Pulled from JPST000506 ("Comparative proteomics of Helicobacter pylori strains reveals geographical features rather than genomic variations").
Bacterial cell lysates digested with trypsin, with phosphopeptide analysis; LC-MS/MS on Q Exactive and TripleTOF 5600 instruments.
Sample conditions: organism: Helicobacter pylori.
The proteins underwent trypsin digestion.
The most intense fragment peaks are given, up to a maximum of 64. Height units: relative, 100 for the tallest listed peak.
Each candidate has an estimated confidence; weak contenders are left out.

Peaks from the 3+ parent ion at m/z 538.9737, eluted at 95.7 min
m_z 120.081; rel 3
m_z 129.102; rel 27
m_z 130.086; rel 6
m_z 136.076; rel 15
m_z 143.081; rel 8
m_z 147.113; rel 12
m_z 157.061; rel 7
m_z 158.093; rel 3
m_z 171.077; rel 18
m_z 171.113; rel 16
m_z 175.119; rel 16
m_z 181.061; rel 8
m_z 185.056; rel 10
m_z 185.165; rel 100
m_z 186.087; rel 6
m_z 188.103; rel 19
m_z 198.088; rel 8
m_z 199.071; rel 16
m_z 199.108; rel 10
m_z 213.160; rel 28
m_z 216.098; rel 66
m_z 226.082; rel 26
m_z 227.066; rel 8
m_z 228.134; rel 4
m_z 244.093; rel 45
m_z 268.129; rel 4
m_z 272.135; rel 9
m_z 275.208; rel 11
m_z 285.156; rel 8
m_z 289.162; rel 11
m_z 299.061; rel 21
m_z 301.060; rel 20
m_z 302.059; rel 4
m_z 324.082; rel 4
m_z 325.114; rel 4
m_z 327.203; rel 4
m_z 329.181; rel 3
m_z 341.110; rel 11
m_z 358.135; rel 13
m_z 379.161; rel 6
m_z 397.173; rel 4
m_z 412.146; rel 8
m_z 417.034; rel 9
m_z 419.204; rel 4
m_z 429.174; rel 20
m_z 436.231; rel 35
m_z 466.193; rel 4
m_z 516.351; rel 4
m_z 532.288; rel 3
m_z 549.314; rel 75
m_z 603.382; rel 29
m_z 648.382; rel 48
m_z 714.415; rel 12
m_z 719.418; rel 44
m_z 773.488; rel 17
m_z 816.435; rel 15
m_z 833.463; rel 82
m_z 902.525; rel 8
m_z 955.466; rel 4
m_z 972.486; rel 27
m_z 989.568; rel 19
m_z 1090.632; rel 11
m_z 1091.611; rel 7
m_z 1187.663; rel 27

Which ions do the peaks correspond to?
147.113,y1
275.208,y2
516.351,y5
603.382,y6
773.488,y8
902.525,y9
989.568,y10
1187.663,y12
213.160,b2
327.203,b3
129.102,y1-H2O
130.086,y1-NH3
185.165,a2
198.088,internal-SGA-H2O
216.098,internal-SGA
329.181,internal-INT

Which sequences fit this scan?
VINTPTSEGISGAIKK
Probability: 0.99
Probable co-eluting peptide: NENAVLFNR (2+, m/z 538.78): y1 175.119, b2 244.093, y2 289.162, b3 358.135, b4 429.174, y3 436.231, y4 549.314, y5 648.382, y6 719.418, y7 833.463